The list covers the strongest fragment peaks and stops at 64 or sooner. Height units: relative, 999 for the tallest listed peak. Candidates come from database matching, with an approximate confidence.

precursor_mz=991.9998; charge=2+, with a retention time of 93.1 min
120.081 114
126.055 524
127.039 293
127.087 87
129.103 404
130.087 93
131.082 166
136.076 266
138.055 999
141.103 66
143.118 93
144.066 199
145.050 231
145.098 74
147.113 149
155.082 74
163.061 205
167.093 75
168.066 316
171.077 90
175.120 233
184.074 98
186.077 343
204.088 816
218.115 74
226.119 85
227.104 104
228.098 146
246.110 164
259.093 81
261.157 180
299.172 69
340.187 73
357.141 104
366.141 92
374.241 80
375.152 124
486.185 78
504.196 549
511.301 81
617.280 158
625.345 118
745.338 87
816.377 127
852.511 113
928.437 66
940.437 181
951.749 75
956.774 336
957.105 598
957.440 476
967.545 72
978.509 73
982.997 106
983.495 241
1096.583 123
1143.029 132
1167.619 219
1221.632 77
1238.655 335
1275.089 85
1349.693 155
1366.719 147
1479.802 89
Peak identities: 147.113 is y1, 261.157 is y2, 374.241 is y3, 511.301 is y4, 625.345 is y5, 852.511 is y7, 967.545 is y8, 1096.583 is y9, 1167.619 is y10, 1238.655 is y11, 1366.719 is y12, 1479.802 is y13, 246.110 is b2, 375.152 is b3, 504.196 is b4, 617.280 is b5, 745.338 is b6, 816.377 is b7, 129.103 is y1-18, 130.087 is y1-17, 1221.632 is y11-17, 1349.693 is y12-17, 228.098 is b2-18, 357.141 is b3-18, 486.185 is b4-18, 131.082 is a1, 218.115 is a2, 982.997 is precursor-18(2+), 983.495 is precursor-18(2+) 13C
Best candidate: [+57.0215]-TSEELQAAEDKVNHLNK, favoured, 70%

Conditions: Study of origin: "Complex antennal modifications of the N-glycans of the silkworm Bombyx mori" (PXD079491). Taxon: Bombyx mori. Experimental condition: extract: HILIC glycopeptide enrichment, trypsin in-solution digest. enzyme=trypsin. Fragment spectra were generated by HCD and measured on Q Exactive HF.